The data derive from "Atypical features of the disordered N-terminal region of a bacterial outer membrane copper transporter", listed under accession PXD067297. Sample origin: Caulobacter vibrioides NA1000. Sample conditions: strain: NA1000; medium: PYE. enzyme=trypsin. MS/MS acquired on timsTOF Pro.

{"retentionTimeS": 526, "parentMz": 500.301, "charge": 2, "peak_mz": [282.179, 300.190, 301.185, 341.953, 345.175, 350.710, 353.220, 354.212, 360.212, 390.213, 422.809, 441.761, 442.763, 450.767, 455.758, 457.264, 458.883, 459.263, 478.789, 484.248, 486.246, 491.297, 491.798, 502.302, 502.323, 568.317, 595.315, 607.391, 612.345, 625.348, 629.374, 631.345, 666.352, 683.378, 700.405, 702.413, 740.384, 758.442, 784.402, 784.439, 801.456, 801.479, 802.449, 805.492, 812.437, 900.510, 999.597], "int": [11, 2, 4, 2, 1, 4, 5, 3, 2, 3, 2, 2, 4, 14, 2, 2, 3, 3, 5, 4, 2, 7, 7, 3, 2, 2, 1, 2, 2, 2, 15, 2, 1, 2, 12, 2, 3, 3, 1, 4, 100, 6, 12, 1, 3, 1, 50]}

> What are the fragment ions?
y5 = 629.374 | y6 +A = 700.405 | y6²⁺ = 350.710 | y7 +T = 801.456 | y8 +V = 900.510 | y8²⁺ = 450.767 | b3 +VVT = 300.190 | y4-NH3 = 484.248 | y5-NH3 = 612.345 | y6-NH3 = 683.378 | y7-NH3 = 784.439 | y8-H2O²⁺ = 441.761 | b3-H2O = 282.179 | b4-H2O = 353.220 | b7-NH3²⁺ = 354.212 | precursor-H2O²⁺ = 491.297 | precursor = 999.597 | internal TAK = 301.185 | precursor-H2O²⁺ iso1 = 491.798

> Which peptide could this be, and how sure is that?
VVTAKPQTR (confidence 99%)

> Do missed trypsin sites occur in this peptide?
There are none.